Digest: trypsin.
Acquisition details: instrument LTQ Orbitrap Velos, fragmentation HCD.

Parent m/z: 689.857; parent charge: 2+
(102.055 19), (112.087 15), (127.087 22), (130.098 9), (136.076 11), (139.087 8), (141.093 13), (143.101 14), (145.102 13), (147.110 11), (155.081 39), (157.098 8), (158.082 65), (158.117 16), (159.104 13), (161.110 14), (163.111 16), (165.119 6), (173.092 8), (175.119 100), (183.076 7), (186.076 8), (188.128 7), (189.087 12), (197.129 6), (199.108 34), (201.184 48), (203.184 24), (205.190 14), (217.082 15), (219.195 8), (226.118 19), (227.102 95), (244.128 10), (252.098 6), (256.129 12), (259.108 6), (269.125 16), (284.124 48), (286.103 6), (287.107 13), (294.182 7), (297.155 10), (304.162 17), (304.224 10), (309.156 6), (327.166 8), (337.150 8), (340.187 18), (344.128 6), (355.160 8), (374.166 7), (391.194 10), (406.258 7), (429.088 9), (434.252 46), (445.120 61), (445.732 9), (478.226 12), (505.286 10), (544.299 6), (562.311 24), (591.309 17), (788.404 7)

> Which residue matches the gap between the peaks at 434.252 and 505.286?
Measured gap 71.034 versus residue mass 71.037: a match to alanine (A).

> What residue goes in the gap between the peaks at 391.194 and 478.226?
The spacing of 87.032 matches serine (S), whose residue mass is 87.032.

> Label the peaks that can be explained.
175.119 is y1 +R | 304.162 is y2 +E | 391.194 is y3 +S | 478.226 is y4 +S | 591.309 is y5 +L | 434.252 is b1 +[iTRAQ8plex]-E | 505.286 is b2 +A | 562.311 is b3 +G | 788.404 is b5 +PE | 374.166 is y3-NH3 | 544.299 is b3-H2O | 406.258 is a1 | 226.118 is internal AGP | 284.124 is internal GPE | 340.187 is internal PEL | 355.160 is internal AGPE | 102.055 is imm. E | 112.087 is imm. R-NH3

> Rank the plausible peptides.
[iTRAQ8plex]-EAGPELSSER (0.99)

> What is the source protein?
Rho guanine nucleotide exchange factor 40 (Arhgef40, A0A8I5ZUE2, Rattus norvegicus), residues 1220 to 1229; the same sequence is also encoded elsewhere (other genes: 1).

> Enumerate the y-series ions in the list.
y1, y2, y3, y4 and y5.

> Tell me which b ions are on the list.
b1, b2, b3 and b5.